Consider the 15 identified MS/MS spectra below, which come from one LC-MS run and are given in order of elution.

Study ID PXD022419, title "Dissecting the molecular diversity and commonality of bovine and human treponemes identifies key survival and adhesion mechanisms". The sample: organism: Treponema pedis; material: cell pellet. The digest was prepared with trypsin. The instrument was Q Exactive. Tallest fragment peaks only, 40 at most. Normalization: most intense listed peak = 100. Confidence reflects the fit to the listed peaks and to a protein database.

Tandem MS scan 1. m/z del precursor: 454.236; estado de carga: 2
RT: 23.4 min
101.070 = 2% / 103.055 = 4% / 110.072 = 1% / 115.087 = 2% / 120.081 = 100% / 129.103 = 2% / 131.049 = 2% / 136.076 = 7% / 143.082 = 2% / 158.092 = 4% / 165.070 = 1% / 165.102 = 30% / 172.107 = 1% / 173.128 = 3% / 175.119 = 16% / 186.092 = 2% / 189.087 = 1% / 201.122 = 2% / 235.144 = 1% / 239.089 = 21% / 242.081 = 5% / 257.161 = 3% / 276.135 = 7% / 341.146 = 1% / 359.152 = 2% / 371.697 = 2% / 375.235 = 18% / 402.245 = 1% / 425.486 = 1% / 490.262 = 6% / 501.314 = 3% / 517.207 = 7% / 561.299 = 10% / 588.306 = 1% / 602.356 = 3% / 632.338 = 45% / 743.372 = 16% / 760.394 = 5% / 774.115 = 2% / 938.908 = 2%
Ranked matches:
  FQAADTVR, probability 99%
Labelled peaks:
- 101.070: imm(Q)
- 115.087: int AA-28
- 120.081: imm(F)
- 143.082: int AA
- 158.092: y1-17
- 173.128: int TV-28
- 175.119: y1
- 201.122: int TV
- 257.161: y2-17
- 276.135: b2
- 371.697: y7-18(2+)
- 375.235: y3
- 490.262: y4
- 561.299: y5
- 632.338: y6
- 743.372: y7-17
- 760.394: y7

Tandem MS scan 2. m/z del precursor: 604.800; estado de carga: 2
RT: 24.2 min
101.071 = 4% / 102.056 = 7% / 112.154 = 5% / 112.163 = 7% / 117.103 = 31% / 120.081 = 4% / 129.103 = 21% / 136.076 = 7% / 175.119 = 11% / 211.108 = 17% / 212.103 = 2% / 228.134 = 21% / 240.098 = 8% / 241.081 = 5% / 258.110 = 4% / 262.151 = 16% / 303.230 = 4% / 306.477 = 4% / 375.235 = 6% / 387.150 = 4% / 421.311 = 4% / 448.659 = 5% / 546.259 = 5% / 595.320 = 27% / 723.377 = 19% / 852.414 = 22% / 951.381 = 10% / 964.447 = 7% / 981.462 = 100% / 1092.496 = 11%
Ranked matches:
  VQEEQGYISR, probability 99%
Labelled peaks:
- 101.071: imm(Q)
- 102.056: imm(E)
- 136.076: imm(Y)
- 175.119: y1
- 211.108: b2-17
- 228.134: b2
- 240.098: int QE-18
- 258.110: int QE
- 262.151: y2
- 375.235: y3
- 387.150: int QEE
- 546.259: y9-18(2+)
- 595.320: y5
- 723.377: y6
- 852.414: y7
- 981.462: y8
- 1092.496: y9-17

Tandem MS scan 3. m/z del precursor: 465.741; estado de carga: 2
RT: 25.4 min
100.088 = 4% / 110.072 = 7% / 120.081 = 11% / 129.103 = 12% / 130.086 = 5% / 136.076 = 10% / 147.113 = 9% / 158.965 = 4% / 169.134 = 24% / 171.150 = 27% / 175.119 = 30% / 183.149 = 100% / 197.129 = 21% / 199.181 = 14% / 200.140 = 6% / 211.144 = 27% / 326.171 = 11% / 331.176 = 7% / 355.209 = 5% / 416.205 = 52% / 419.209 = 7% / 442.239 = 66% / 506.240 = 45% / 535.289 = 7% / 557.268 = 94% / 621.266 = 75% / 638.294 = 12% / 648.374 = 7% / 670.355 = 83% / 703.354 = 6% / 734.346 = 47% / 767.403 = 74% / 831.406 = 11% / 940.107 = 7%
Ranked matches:
  VPLDSPM[Oxidation]R, probability 99%
Labelled peaks:
- 169.134: a2
- 175.119: y1
- 197.129: b2
- 326.171: int PLD
- 355.209: y3-64
- 416.205: y7(2+)
- 419.209: y3
- 442.239: y4-64
- 506.240: y4
- 557.268: y5-64
- 621.266: y5
- 670.355: y6-64
- 734.346: y6
- 767.403: y7-64
- 831.406: y7

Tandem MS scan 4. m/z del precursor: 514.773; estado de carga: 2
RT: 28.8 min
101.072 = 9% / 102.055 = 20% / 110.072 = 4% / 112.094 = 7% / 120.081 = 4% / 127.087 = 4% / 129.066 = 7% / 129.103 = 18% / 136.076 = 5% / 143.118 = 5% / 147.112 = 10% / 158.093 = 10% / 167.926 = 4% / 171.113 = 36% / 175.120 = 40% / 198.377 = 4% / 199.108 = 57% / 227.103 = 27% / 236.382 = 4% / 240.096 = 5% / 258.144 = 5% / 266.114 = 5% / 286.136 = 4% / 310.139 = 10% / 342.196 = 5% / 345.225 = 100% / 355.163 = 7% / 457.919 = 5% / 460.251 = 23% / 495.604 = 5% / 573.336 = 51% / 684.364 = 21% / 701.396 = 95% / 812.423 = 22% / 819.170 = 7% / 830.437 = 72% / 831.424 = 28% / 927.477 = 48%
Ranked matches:
  TPEQIDGIR, probability 99%
Labelled peaks:
- 101.072: imm(Q)
- 102.055: imm(E)
- 158.093: y1-17
- 171.113: a2
- 175.120: y1
- 199.108: b2
- 227.103: int PE
- 310.139: b3-18
- 342.196: y6-18(2+)
- 345.225: y3
- 355.163: int PEQ
- 460.251: y4
- 573.336: y5
- 684.364: y6-17
- 701.396: y6
- 812.423: y7-18
- 830.437: y7

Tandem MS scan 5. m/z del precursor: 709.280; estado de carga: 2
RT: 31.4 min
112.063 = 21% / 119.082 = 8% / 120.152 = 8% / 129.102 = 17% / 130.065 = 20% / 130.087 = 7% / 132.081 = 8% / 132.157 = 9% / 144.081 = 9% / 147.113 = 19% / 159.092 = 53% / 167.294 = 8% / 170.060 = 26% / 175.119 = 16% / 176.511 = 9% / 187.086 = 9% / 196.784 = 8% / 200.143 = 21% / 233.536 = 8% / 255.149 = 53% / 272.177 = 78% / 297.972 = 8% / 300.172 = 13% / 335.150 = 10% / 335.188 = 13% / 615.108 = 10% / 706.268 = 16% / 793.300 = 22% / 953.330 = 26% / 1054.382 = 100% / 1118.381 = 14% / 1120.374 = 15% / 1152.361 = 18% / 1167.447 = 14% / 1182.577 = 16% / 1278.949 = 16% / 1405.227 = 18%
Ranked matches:
  WLTC[Carbamidomethyl]SC[Carbamidomethyl]M[Oxidation]QC[Carbamidomethyl]R, probability 90%
Labelled peaks:
- 159.092: imm(W)
- 175.119: y1
- 272.177: a2
- 300.172: b2
- 335.150: y2
- 1054.382: y8-64
- 1118.381: y8

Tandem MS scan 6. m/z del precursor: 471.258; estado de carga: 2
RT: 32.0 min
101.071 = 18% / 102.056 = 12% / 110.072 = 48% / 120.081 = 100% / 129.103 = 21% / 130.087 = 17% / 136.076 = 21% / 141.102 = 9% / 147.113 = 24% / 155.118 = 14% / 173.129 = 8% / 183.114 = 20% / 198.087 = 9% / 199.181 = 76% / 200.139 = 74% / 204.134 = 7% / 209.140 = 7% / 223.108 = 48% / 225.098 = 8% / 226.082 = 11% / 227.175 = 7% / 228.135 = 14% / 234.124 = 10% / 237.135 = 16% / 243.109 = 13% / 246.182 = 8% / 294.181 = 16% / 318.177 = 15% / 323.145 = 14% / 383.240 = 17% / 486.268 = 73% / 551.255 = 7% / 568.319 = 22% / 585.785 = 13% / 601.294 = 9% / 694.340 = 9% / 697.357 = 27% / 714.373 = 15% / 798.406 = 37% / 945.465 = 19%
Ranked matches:
  NLLDPANGK, probability 99%
Labelled peaks:
- 129.103: y1-18
- 130.087: y1-17
- 147.113: y1
- 200.139: a2
- 204.134: y2
- 228.135: b2
- 243.109: int ANG
- 318.177: y3
- 486.268: y5
- 601.294: y6
- 697.357: y7-17
- 714.373: y7

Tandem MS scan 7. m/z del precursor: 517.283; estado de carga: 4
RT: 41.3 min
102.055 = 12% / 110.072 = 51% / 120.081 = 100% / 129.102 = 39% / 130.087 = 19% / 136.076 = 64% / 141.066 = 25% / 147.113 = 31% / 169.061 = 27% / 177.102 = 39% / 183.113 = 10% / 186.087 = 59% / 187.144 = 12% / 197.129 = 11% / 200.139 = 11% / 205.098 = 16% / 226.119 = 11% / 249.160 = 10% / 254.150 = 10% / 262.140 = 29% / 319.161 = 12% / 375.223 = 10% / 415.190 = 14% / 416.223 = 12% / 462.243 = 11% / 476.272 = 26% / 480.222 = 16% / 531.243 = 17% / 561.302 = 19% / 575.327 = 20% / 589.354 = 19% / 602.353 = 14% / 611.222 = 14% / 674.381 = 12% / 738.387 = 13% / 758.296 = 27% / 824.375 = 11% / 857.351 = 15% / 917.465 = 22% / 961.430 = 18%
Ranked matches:
  ANLPVHQIYINEINKGDK, probability 90%
Labelled peaks:
- 102.055: imm(E)
- 110.072: imm(H)
- 129.102: y1-18
- 130.087: y1-17
- 136.076: imm(Y)
- 147.113: y1
- 169.061: b2-17
- 186.087: b2
- 197.129: int PV
- 262.140: y2
- 319.161: y3
- 462.243: int PVHQ
- 561.302: y5
- 575.327: b10(2+)
- 674.381: y6
- 917.465: y8

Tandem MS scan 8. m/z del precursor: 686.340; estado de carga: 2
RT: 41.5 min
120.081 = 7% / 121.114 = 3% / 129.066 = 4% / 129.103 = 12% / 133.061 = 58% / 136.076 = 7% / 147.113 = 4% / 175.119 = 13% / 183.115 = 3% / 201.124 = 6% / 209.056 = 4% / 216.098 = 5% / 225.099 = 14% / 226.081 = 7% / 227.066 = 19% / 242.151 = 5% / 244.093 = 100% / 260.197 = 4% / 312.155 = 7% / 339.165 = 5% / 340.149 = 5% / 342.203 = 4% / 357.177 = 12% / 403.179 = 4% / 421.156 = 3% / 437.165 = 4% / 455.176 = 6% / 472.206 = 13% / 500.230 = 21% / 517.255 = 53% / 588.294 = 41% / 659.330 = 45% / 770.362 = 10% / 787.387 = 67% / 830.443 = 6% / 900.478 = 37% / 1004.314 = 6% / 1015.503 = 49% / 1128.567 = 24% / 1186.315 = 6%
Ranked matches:
  DQLDIQAAPNMR, probability 99%
Labelled peaks:
- 175.119: y1
- 216.098: a2
- 226.081: b2-18
- 227.066: b2-17
- 242.151: int QL
- 244.093: b2
- 339.165: b3-18
- 340.149: b3-17
- 342.203: int LDI
- 357.177: b3
- 403.179: y3-17
- 455.176: b4-17
- 472.206: b4
- 500.230: y4-17
- 517.255: y4
- 588.294: y5
- 659.330: y6
- 770.362: y7-17
- 787.387: y7
- 900.478: y8
- 1015.503: y9

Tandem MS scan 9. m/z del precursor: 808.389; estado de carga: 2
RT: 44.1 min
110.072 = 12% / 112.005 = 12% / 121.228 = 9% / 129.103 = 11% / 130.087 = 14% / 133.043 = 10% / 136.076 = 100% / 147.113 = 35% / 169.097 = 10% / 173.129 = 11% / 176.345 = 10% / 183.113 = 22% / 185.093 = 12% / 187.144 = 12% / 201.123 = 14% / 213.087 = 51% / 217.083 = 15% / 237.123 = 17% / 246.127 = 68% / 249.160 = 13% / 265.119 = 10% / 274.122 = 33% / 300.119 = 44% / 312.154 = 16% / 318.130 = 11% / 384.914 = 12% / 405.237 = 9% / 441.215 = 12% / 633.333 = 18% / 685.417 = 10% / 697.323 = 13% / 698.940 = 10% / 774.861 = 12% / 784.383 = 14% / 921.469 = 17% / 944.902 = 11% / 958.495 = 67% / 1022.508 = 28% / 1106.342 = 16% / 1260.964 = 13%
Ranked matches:
  ISETYPDIGAQM[Oxidation]FK, probability 90%
Labelled peaks:
- 129.103: y1-18
- 130.087: y1-17
- 136.076: imm(Y)
- 147.113: y1
- 173.129: a2
- 183.113: b2-18
- 201.123: b2
- 300.119: int SET-18
- 312.154: b3-18
- 318.130: int SET
- 441.215: y3
- 633.333: y6-64
- 697.323: y6
- 958.495: y9-64
- 1022.508: y9

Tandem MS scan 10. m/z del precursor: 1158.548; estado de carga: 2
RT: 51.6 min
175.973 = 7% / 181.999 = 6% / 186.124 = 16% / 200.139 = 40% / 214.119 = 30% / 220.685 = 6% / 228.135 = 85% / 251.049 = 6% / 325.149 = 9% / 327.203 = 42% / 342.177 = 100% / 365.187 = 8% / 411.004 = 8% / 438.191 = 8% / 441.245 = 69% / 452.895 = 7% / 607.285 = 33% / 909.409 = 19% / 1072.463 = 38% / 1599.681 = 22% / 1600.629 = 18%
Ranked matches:
  NINVLVM[Oxidation]DTEVYSNTGGQMSK, probability 90%
Labelled peaks:
- 186.124: int NV-28
- 200.139: a2
- 214.119: int NV
- 228.135: b2
- 325.149: b3-17
- 327.203: int INV
- 342.177: b3
- 365.187: y3
- 441.245: b4
- 607.285: y6
- 909.409: y9
- 1072.463: y10

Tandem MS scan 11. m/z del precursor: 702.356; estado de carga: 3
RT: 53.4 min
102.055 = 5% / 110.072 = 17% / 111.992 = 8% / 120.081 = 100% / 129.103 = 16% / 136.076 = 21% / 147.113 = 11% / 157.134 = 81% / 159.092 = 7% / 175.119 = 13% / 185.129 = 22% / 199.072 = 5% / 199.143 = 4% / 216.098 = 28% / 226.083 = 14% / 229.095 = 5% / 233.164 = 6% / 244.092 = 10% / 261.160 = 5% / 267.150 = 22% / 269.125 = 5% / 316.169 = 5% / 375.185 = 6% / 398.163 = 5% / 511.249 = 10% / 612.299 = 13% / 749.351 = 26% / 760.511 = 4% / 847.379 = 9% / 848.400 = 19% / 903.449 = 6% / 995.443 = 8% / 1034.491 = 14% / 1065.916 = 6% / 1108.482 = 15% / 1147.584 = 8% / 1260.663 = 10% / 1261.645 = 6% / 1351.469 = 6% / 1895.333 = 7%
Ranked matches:
  AINENTAMLLWVHTSNYK, probability 90%
Labelled peaks:
- 102.055: imm(E)
- 110.072: imm(H)
- 129.103: y1-18
- 136.076: imm(Y)
- 147.113: y1
- 157.134: a2
- 159.092: imm(W)
- 185.129: b2
- 216.098: int NT
- 226.083: int NE-18
- 244.092: int NE
- 316.169: int AML
- 375.185: y6(2+)
- 511.249: y4
- 612.299: y5
- 749.351: y6
- 1034.491: y8
- 1147.584: y9
- 1260.663: y10

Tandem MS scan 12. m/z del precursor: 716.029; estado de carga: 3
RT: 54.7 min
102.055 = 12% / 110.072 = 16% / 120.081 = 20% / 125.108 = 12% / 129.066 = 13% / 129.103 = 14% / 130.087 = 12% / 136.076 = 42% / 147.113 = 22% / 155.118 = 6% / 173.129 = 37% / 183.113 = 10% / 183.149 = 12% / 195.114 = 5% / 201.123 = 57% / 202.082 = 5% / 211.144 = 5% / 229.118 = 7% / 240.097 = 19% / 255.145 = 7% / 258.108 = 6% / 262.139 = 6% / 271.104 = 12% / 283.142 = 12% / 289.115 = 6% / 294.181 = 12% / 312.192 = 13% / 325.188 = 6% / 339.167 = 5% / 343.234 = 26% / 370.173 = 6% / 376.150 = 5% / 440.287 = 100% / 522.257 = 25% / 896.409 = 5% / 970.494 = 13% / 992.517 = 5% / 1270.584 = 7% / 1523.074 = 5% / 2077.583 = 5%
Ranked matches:
  LSGGSVVFEHYGYFYPPVK, probability 90%
Labelled peaks:
- 102.055: imm(E)
- 110.072: imm(H)
- 120.081: imm(F)
- 129.103: y1-18
- 130.087: y1-17
- 136.076: imm(Y)
- 147.113: y1
- 173.129: a2
- 183.113: b2-18
- 195.114: int PP
- 201.123: b2
- 202.082: int SGG
- 289.115: int SGGS
- 294.181: int PPV
- 343.234: y3
- 440.287: y4
- 970.494: y8

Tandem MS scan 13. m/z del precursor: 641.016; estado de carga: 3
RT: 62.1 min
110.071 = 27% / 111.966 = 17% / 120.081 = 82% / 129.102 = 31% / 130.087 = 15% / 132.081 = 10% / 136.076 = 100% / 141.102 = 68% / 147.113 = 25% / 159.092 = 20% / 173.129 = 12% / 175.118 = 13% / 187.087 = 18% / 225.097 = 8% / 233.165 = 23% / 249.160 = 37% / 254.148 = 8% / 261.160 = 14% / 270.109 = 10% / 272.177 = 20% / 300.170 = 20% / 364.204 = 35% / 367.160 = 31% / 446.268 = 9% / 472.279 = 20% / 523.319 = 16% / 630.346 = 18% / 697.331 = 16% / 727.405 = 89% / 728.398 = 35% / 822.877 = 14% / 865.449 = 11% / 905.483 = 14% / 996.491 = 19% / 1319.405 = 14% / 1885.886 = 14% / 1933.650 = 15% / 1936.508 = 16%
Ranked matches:
  LWIMSHLDVVPPGDLTK, probability 90%
Labelled peaks:
- 110.071: imm(H)
- 129.102: y1-18
- 130.087: y1-17
- 147.113: y1
- 159.092: imm(W)
- 270.109: int PGD
- 272.177: a2
- 300.170: b2
- 364.204: y7(2+)
- 367.160: int PPGD
- 630.346: y6
- 727.405: y7
- 996.491: b8

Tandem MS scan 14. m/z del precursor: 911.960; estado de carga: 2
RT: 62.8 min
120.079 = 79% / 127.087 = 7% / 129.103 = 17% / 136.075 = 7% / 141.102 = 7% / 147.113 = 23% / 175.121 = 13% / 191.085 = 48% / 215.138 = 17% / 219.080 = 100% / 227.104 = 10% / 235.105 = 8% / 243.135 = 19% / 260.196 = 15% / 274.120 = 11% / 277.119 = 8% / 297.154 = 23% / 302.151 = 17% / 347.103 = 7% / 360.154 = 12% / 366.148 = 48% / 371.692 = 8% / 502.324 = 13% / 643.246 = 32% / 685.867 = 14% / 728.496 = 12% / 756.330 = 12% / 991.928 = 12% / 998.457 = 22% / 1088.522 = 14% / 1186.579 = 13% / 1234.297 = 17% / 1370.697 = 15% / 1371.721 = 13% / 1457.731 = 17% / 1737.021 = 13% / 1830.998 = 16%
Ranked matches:
  M[Oxidation]AFSPAQC[Carbamidomethyl]ADIIEILK, probability 90%
Labelled peaks:
- 120.079: imm(F)
- 129.103: y1-18
- 147.113: y1
- 191.085: a2
- 215.138: int IE-28
- 219.080: b2
- 235.105: int FS
- 243.135: int IE
- 260.196: y2
- 297.154: int PAQ
- 302.151: b3-64
- 347.103: int C[Carbamidomethyl]AD
- 366.148: b3
- 502.324: y4
- 643.246: int PAQC[Carbamidomethyl]AD
- 685.867: y12(2+)
- 728.496: y6

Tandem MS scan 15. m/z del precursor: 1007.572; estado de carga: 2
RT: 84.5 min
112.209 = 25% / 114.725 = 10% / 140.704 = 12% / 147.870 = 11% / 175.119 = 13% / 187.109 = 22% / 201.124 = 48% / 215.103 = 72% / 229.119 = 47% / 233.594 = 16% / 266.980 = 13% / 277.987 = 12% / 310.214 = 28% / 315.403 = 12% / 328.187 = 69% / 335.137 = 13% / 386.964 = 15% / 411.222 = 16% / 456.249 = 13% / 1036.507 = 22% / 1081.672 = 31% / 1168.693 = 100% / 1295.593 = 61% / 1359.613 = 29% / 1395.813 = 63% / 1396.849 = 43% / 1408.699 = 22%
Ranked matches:
  DLINYGGISPSLIQALLAR, probability 90%
Labelled peaks:
- 175.119: y1
- 201.124: a2
- 229.119: b2
- 335.137: int NYG
- 456.249: b4
- 1081.672: y10
- 1168.693: y11
- 1395.813: y14